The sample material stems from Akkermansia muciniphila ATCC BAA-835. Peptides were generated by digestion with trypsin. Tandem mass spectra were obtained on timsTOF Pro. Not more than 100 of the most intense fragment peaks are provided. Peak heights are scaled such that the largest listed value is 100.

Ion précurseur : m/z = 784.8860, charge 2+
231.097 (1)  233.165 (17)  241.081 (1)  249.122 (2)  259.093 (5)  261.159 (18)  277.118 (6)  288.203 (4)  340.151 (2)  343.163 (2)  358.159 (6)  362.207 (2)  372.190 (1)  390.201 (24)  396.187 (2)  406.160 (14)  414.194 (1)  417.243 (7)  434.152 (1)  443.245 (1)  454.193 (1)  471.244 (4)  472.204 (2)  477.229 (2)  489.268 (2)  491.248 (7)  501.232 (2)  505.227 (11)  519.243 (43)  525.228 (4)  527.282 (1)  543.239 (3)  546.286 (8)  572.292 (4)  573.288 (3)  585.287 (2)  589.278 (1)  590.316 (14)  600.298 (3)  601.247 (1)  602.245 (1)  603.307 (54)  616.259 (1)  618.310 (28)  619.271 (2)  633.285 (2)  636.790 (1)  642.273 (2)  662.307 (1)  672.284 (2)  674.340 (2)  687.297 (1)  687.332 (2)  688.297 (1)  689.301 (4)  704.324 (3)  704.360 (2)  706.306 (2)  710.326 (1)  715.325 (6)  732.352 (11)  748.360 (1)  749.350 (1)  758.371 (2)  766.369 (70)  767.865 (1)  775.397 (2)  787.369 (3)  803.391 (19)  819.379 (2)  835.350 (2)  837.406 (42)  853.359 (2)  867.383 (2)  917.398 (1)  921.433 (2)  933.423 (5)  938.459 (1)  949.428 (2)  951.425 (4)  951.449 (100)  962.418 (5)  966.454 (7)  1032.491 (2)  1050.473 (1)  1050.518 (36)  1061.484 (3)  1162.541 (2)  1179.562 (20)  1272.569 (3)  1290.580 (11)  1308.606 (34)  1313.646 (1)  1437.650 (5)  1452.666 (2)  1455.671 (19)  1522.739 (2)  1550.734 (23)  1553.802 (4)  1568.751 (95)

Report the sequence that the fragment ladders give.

Given a precursor m/z of 784.8860 and a charge of 2+, the neutral mass equals 1567.757 Da.

Series: y; read from: C-terminus; start: water plus a proton (19.018):
y2 288.203: +269.185 = perhaps L/I + R (order unknown)
y3 417.243: +129.040 = E
y4 546.286: +129.043 = E
y5 603.307: +57.021 = G
y6 766.369: +163.062 = Y
y7 837.406: +71.037 = A
y8 951.449: +114.043 = N
y9 1050.518: +99.069 = V
y10 1179.562: +129.044 = E
y11 1308.606: +129.044 = E
y12 1455.671: +147.065 = F
The gap from the last y ion to the whole peptide (MH+) is 113.09, which corresponds to L/I

b series, N-terminal residue first, counted from a proton (1.007):
b2 261.159: +260.152 = perhaps F + L/I (order unknown)
b3 390.201: +129.042 = E
b4 519.243: +129.042 = E
b5 618.310: +99.067 = V
b6 732.352: +114.042 = N
b7 803.391: +71.039 = A
b8 966.454: +163.063 = Y

The steps fix LFEEVNAYGEE{269.185}, where a mass stands for residues that they leave open. Each L may be isoleucine.

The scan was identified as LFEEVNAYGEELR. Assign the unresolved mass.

- LR: calculated 269.185, observed 269.185
Whole peptide: calculated 1567.752 Da, measured 1567.757.

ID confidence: probable, 90%
Interpreted peaks: y8 = 951.45, prec = 1568.75, y6 = 766.37, y5 = 603.31, b4 = 519.24, y7 = 837.41, y9 = 1050.52, y11 = 1308.61, b5 = 618.31, b3 = 390.20, y10 = 1179.56, b7 = 803.39, y12 = 1455.67, b2 = 261.16, a2 = 233.17, int(FEE) = 406.16, a5 = 590.32, b6 = 732.35, y11-H2O = 1290.58, int(FEEV) = 505.23, y4 = 546.29, a4 = 491.25, y3 = 417.24, b8 = 966.45, int(EEV) = 358.16, int(FE) = 277.12, b6-NH3 = 715.33, int(EE) = 259.09, y12-H2O = 1437.65, y2 = 288.20, b5-H2O = 600.30, b8-NH3 = 949.43, int(EEV-H2O) = 340.15, b4-H2O = 501.23, int(FE-CO) = 249.12, y10-NH3 = 1162.54, int(EEVN) = 472.20, int(EVN) = 343.16, a3 = 362.21, a7 = 775.40, a6 = 704.36, int(EE-H2O) = 241.08, y6-H2O = 748.36, int(EE-CO) = 231.10, a8 = 938.46, b3-H2O = 372.19, int(EVNA) = 414.19, y6-NH3 = 749.35